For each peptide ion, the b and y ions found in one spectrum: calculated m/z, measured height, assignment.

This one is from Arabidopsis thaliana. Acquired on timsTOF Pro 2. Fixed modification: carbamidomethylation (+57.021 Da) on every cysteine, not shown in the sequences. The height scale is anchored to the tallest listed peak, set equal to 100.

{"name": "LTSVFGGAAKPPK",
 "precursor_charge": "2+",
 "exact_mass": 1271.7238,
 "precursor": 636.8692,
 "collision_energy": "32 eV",
 "moz": [302.171, 341.218, 540.350, 668.409, 725.430, 872.499, 932.520, 1058.599],
 "rel_int": [47, 32, 70, 41, 33, 100, 29, 20],
 "assignment": ["b3", "y3", "y5", "y7", "y8", "y9", "b10", "y11"]}

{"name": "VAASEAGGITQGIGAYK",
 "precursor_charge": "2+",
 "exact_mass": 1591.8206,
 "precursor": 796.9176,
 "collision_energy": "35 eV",
 "moz": [438.235, 458.225, 643.305, 837.446, 857.436, 950.531, 1007.552, 1042.516, 1064.573, 1135.611, 1155.600, 1212.622, 1264.653, 1351.685],
 "rel_int": [74, 59, 8, 77, 55, 62, 20, 33, 83, 90, 22, 100, 37, 28],
 "assignment": ["y4", "b5", "b8", "y8", "b10", "y9", "y10", "b12", "y11", "y12", "b13", "b14", "y13", "y14"]}

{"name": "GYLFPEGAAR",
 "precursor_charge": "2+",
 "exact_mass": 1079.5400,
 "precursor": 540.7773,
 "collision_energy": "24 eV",
 "moz": [334.176, 503.257, 600.310, 747.378, 860.462],
 "rel_int": [53, 36, 100, 29, 28],
 "assignment": ["b3", "y5", "y6", "y7", "y8"]}

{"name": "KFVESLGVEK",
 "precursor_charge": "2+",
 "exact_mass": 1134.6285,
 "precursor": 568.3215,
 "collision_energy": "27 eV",
 "moz": [276.171, 375.239, 432.245, 504.282, 632.361, 704.398, 761.404, 761.419, 860.472, 860.488, 1007.541],
 "rel_int": [100, 44, 64, 73, 48, 18, 82, 63, 59, 36, 52],
 "assignment": ["b2", "b3", "y4", "b4", "y6", "b6", "y7", "b7", "y8", "b8", "y9"]}